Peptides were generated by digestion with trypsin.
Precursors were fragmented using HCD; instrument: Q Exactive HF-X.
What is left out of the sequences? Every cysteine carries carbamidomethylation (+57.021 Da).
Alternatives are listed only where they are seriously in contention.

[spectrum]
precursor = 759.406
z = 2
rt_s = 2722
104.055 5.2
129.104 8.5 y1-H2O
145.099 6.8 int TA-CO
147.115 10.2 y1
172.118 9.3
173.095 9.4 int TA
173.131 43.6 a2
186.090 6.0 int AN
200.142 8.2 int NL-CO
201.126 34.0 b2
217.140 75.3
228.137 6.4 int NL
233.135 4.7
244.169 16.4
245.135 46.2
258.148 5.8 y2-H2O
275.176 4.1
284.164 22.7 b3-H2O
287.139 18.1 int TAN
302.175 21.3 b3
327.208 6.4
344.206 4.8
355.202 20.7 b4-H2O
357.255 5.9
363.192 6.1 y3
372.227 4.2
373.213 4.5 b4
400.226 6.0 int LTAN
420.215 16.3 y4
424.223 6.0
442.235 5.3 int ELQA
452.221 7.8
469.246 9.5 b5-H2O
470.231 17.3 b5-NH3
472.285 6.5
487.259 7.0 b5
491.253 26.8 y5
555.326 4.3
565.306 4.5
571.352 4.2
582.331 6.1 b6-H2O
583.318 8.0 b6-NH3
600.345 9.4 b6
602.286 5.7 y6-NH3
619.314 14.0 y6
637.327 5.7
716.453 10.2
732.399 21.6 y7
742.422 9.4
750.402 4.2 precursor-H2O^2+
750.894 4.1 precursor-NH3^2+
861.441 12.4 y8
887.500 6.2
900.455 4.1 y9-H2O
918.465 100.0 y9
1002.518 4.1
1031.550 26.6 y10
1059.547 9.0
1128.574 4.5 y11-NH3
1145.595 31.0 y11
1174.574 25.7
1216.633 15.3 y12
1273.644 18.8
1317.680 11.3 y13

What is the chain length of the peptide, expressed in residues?
15 amino acid residues.

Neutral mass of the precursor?
It is 1516.797 Da, since (m/z − 1.00728) × 2 gives that value.

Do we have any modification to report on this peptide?
No, there is none to report.

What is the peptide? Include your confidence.
SLTANLGELQAGSEK
Match confidence: very high, 99%
Runners-up: -

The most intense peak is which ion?
What appears at m/z 918.465 is y9, namely the last 9 residues (GELQAGSEK), charge 1+.

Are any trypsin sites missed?
None were missed.

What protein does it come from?
DUF3533 domain-containing protein (CNY62_10270, A0A291C051, Brochothrix thermosphacta), residues 344 to 358; it is shared, with other genes numbering 1.

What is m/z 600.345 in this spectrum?
m/z 600.345 is due to b6, that is, the first 6 residues (SLTANL), charge 1+.